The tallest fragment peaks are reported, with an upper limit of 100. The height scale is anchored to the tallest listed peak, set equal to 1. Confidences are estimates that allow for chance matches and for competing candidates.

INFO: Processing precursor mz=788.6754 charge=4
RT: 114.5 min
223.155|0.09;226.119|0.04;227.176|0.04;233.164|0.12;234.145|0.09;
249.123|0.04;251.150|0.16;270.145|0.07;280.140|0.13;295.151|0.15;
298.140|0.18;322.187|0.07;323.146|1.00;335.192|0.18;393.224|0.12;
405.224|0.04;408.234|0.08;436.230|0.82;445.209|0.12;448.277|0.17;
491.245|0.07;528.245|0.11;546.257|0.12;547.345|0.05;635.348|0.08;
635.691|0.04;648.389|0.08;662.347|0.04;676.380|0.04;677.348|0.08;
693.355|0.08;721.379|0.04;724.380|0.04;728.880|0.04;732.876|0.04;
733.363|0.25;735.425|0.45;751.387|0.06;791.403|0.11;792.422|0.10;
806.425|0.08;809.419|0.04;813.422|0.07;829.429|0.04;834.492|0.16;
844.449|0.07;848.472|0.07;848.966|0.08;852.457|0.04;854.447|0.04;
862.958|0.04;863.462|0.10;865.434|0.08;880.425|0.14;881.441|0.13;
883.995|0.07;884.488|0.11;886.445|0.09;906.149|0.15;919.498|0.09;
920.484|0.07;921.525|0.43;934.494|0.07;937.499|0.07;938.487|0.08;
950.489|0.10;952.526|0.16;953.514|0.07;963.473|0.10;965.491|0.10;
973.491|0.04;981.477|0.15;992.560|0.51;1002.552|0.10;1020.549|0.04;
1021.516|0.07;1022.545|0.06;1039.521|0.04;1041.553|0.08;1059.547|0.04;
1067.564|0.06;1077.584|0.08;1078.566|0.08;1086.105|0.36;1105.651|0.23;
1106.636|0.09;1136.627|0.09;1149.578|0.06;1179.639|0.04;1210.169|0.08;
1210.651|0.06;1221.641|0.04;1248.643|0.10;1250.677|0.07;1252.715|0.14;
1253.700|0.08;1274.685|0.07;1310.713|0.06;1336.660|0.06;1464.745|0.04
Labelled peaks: 323.15: b(3), 436.23: b(4), 992.56: y(10), 735.43: y(7), 921.53: y(9), 1086.11: y(21)²⁺, 733.36: b(7), 1105.65: y(11), 335.19: y(3), 298.14: int PAE, 448.28: y(4), 952.53: y(18)²⁺, 251.15: int HL, 834.49: y(8), 906.15: y(26)³⁺, 981.48: b(9), 295.15: a(3), 880.43: b(8), 1252.72: y(12), 546.26: int PAEFT, 445.21: int PAEF, 950.49: b(18)²⁺, 1248.64: b(12), 963.47: b(9)-H2O, 886.45: b(17)²⁺, 1136.63: y(22)²⁺, 234.15: y(2), 223.16: int HL-CO, 648.39: y(6), 693.36: b(13)²⁺, 1077.58: y(21)-NH3²⁺, 1210.17: y(23)²⁺, 635.35: y(18)³⁺, 806.43: b(23)³⁺, 408.23: a(4), 322.19: int AHL, 491.25: b(9)²⁺, 848.47: y(16)²⁺, 1274.69: y(24)²⁺, 270.15: int TPA, 884.00: y(17)²⁺, 1149.58: b(11), 547.35: y(5), 249.12: int FT, 405.22: int PAVH
Suggested sequence: [Carbamyl]-AAHLPAEFTPAVHASLDKFLASVSTVLTSK (high, 99%)
Modifications: carbamylation on the N-terminus; Chemical formula: C143H227N37O43; Calculated mass: 3150.6713 Da; Taxon: Homo sapiens; Stretches of unproven order: A1-H3, P5-A6, P10-A11, S15-D17, S29-K30

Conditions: Organism of origin: Homo sapiens. Experimental condition: material: lung tissue; clinical group: adjacent non-malignant lung tissue; method: nanoLC-MS/MS, Q Exactive Plus, data-dependent, label-free. Peptides were fragmented with HCD.